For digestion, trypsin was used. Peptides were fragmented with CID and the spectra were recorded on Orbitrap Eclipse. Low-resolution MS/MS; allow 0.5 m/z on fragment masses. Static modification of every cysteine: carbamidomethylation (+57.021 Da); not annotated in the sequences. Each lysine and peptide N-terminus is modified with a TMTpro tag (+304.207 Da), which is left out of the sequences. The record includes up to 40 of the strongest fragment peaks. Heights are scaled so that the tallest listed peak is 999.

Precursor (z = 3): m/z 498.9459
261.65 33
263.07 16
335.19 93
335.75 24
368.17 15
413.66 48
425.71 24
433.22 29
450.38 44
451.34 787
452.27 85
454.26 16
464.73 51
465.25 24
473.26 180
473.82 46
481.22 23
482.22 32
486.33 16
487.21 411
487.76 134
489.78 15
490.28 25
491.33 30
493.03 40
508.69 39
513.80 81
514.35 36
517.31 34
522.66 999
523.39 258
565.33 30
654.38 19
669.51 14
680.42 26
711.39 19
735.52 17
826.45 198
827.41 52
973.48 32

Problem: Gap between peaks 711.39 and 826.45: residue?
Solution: Here the gap is 115.06, a match for aspartate (D) with its residue mass of 115.03.

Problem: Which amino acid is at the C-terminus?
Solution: Lysine, i.e. K.

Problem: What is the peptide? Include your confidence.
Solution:
1) WYGDFAK (99%)

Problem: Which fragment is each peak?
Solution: b6++ (522.66), y1+ (451.34), b5++ (487.21), b4+ (826.45), y3++ (335.19), y1+ isotope (452.27), b6-H2O++ (513.80), b4+ isotope (827.41), b4++ (413.66), y2++ (261.65), b5+ (973.48), b1+ (491.33), b2+ (654.38), b3+ (711.39)